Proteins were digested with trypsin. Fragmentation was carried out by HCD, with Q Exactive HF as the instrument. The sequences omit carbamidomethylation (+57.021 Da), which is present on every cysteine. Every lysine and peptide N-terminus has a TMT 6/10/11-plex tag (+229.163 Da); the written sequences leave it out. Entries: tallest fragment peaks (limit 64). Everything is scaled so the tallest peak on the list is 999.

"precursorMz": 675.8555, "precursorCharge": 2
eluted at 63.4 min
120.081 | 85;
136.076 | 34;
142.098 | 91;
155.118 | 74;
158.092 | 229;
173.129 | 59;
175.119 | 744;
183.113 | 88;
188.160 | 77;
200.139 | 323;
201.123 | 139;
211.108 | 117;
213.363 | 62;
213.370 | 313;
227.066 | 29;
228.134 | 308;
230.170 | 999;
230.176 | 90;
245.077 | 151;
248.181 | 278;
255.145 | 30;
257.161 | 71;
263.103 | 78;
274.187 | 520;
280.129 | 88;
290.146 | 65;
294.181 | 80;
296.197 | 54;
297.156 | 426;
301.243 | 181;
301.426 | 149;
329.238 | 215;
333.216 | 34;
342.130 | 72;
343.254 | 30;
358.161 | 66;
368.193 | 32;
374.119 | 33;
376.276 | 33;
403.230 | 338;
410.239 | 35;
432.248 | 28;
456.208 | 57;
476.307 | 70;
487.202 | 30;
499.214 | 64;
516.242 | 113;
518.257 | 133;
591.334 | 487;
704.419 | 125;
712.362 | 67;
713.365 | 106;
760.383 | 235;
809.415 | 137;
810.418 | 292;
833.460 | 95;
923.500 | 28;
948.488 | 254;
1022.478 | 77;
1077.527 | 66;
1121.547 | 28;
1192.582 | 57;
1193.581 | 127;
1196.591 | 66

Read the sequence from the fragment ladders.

Converting the precursor at m/z 675.8555 (2+) to neutral mass gives 1349.696 Da.

The y series goes from the C-terminus, and its starting value is water plus a proton (19.018):
y1 175.119: +156.101 = R
y2 274.187: +99.068 = V
y3 403.230: +129.043 = E
y4 518.257: +115.027 = D
y6 760.383: +242.126 = possibly E + L/I
y8 1022.478: +262.095 = possibly D + F, or M + M
Taking the last y ion from MH+ leaves 328.23 = V with the terminal +229.16

Reading from the N-terminal end, the b series starts at a proton (1.007):
b1 329.238: +328.231 = V with the terminal +229.16
b2 476.307: +147.069 = F
b3 591.334: +115.027 = D
b4 704.419: +113.085 = L/I
b5 833.460: +129.041 = E
b6 948.488: +115.028 = D
b7 1077.527: +129.039 = E
Interval from the last b ion to the full peptide (MH+ less H2O): 255.17 = possibly R + V

Assigned peptide VFDLEDEVR, theoretical mass 1349.703 Da. The ladders do not distinguish L from I.

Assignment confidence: 90%
Interpreted peaks: imm F at 120.081; y1-NH3 at 158.092; y1 at 175.119; internal-ED-H2O at 227.066; whole tag at 230.170; internal-ED at 245.077; y2-NH3 at 257.161; internal-FD at 263.103; y2 at 274.187; a1 at 301.243; b1 at 329.238; internal-DLE at 358.161; internal-EDE at 374.119; y3 at 403.230; b2 at 476.307; internal-LEDE at 487.202; y4 at 518.257; b3 at 591.334; b4 at 704.419; y6 at 760.383; b5 at 833.460; b6 at 948.488; y8 at 1022.478; b7 at 1077.527